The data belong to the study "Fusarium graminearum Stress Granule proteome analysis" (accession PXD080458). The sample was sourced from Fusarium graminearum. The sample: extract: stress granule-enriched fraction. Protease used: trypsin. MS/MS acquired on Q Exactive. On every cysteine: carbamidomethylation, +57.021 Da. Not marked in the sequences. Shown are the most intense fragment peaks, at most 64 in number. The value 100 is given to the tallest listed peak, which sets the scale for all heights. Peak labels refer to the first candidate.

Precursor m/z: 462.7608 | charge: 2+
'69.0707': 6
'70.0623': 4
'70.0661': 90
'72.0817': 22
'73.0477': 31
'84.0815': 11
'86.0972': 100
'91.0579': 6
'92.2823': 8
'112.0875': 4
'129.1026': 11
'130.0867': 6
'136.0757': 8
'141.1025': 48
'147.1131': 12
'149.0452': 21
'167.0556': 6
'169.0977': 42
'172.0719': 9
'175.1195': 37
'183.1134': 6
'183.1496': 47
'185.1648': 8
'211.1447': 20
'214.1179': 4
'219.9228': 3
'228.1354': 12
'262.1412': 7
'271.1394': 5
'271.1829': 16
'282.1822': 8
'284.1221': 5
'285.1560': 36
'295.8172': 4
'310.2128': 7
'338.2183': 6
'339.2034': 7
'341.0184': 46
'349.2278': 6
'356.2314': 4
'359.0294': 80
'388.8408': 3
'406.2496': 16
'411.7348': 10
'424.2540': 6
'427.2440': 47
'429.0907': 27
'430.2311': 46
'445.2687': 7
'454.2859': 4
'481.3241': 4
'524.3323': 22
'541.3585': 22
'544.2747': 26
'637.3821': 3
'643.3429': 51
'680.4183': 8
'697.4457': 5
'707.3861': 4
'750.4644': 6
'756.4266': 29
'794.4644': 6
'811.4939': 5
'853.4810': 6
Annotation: 147.1131 is y1 | 262.1412 is y2 | 430.2311 is y4 | 544.2747 is y5 | 643.3429 is y6 | 756.4266 is y7 | 853.4810 is y8 | 427.2440 is y8²⁺ | 169.0977 is b2 | 282.1822 is b3 | 129.1026 is y1-H2O | 130.0867 is y1-NH3 | 141.1025 is a2 | 183.1496 is internal PI-CO | 211.1447 is internal PI | 214.1179 is internal VN | 310.2128 is internal PIV | 424.2540 is internal PIVN | 70.0661 is P immonium | 72.0817 is V immonium | 84.0815 is K-NH3 immonium | 86.0972 is L/I immonium
Best match: APIVNPADK
Estimated probability: 99%
Could also be: none in contention
Modifications: none
Molecular formula: C41H69N11O13
Monoisotopic mass: 923.5076 Da
Bond coverage: 7 of 8
Protein match: NADH:ubiquinone oxidoreductase 30kDa subunit domain-containing protein (FUG_LOCUS306178, A0A2H3H451)
Neutral mass: 923.507 Da